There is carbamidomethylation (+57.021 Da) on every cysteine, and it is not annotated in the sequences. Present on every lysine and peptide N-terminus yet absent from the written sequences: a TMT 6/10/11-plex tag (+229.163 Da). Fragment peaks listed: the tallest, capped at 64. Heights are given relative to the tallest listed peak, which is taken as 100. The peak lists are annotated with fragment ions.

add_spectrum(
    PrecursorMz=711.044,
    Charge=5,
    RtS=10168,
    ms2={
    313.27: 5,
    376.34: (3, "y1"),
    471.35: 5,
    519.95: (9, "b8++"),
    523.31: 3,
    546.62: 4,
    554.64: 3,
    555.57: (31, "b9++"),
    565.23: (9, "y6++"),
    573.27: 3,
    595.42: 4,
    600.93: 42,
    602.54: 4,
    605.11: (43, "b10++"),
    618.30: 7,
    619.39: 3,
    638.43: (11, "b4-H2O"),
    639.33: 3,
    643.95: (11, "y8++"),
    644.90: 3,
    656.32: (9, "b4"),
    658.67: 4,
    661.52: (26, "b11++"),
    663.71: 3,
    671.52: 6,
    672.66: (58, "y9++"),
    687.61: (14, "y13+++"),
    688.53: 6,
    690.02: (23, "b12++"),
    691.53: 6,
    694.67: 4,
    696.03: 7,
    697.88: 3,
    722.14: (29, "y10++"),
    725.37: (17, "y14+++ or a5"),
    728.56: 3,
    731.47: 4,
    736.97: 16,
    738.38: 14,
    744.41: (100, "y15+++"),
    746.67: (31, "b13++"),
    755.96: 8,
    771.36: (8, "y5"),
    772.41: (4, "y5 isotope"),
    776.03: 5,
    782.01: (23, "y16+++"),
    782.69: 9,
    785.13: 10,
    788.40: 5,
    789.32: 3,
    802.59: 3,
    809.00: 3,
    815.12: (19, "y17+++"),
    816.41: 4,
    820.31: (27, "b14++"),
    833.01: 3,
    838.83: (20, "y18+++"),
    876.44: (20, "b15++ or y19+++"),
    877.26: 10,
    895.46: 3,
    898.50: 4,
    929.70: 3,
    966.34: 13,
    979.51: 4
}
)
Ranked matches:
1. AVQQPDGLAVLGIFLKVGSAKPGLQK (99%)
Modifications: only the fixed ones; Molecular formula: C153[13C]16H284N36[15N]4O41; Backbone bonds with an ion: 14 of 25; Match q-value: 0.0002; Protein match: Carbonic anhydrase 2 (CA2, P00918); Position in protein: 133-158; Residues whose order the peaks leave open: A1-Q4, P5-L8, L15-K16, S19-A20, P22-Q25

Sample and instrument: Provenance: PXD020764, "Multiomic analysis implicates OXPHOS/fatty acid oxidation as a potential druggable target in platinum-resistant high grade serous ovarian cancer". Sample: Homo sapiens. The sample: material: cells; health: high grade serous ovarian cancer; extract: acetyl-lysine peptide enrichment (acetylome); multiplexed conditions: cell line pairs (platinum-sensitive and resistant), carboplatin 8 h, 24 h or vehicle, plus bridge channel. The protease used was trypsin. Instrument: Orbitrap Fusion (fragmentation by CID). Low-resolution MS/MS; allow 0.5 m/z on fragment masses.